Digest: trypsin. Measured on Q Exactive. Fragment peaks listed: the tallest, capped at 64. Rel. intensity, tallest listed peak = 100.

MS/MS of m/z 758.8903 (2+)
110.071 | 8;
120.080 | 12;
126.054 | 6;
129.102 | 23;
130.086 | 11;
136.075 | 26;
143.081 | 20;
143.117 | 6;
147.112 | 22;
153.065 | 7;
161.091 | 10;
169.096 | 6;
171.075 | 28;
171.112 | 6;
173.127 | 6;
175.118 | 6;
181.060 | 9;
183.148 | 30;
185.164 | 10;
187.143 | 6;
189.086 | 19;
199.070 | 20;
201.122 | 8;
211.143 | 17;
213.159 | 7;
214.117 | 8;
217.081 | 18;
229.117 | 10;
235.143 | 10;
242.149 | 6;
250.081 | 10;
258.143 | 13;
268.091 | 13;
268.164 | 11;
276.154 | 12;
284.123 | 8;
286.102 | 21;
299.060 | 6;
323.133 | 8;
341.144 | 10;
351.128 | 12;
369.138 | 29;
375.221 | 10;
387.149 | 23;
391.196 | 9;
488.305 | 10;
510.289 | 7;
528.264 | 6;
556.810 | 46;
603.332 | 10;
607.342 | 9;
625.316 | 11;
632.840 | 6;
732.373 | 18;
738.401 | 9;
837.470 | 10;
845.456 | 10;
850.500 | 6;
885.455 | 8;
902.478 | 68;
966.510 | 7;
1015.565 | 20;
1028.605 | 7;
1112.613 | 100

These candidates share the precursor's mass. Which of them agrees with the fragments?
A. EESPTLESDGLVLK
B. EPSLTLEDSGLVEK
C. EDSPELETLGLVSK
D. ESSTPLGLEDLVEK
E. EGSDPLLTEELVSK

Select D (ESSTPLGLEDLVEK).

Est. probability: 0.99
Ions assigned: y1-H2O 129.102; y1-NH3 130.086; LG-CO internal 143.117; y1 147.112; LG internal 171.112; PL-CO internal 183.148; LV-CO internal 185.164; a2 189.086; b2-H2O 199.070; DL-CO internal 201.122; PL internal 211.143; LV internal 213.159; b2 217.081; DL internal 229.117; y2-H2O 258.143; PLG internal 268.164; y2 276.154; b3-H2O 286.102; y3 375.221; b4-H2O 387.149; y4 488.305; PLGLE internal 510.289; y10(2+) 556.810; y5 603.332; PLGLED internal 625.316; y6 732.373; y7 845.456; y8-NH3 885.455; y8 902.478; y9 1015.565; y10 1112.613